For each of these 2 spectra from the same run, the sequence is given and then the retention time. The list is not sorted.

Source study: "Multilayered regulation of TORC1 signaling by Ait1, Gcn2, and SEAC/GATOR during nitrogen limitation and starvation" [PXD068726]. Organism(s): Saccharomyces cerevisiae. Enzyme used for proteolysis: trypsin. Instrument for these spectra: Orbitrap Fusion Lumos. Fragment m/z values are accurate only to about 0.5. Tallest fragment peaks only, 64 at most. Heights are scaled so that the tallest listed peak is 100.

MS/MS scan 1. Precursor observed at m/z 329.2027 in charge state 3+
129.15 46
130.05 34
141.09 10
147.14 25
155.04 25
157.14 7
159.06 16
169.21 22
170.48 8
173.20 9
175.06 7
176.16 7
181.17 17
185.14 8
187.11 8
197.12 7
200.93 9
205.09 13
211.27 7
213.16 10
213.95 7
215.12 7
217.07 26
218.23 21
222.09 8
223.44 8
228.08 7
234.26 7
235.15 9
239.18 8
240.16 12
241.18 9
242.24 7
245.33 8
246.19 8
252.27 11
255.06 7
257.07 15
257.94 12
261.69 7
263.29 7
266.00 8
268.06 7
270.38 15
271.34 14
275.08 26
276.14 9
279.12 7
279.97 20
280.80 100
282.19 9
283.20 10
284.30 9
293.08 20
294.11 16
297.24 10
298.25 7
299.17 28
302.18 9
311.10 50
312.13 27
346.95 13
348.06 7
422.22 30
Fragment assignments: 129.15 [y1-H2O], 147.14 [y1], 228.08 [b2], 275.08 [y3], 282.19 [b3-NH3], 299.17 [b3], 422.22 [y4]
Call: KVAPAPFGAK, high
Elution time: 52.8 minutes

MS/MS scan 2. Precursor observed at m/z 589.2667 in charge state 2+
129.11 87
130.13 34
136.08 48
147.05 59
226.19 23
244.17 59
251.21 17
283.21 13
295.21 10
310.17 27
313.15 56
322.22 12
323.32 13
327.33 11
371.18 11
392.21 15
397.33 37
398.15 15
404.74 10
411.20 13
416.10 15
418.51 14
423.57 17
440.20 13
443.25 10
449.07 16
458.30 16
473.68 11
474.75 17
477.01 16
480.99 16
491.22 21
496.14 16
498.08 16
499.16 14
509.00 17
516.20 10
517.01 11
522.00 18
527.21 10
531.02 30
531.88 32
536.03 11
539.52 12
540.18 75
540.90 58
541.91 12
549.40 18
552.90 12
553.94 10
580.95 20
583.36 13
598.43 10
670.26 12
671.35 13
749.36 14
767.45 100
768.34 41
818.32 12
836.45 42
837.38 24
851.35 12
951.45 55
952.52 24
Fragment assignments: 129.11 [y1-H2O], 136.08 [imm. Y], 147.05 [y1], 226.19 [b2-H2O], 244.17 [b2], 310.17 [y2], 313.15 [b3-H3PO4], 397.33 [y3], 411.20 [b3], 491.22 [b4-NH3], 540.18 [precursor-H3PO4 2+], 583.36 [y5], 670.26 [y6], 767.45 [y7], 768.34 [y7 isotope], 836.45 [y8-H3PO4], 837.38 [y8-H3PO4 isotope], 851.35 [b8-NH3], 951.45 [y9-H3PO4], 952.52 [y9-H3PO4 isotope]
Call: KDS(ph)PSSVSYK, very high
Elution time: 47.6 minutes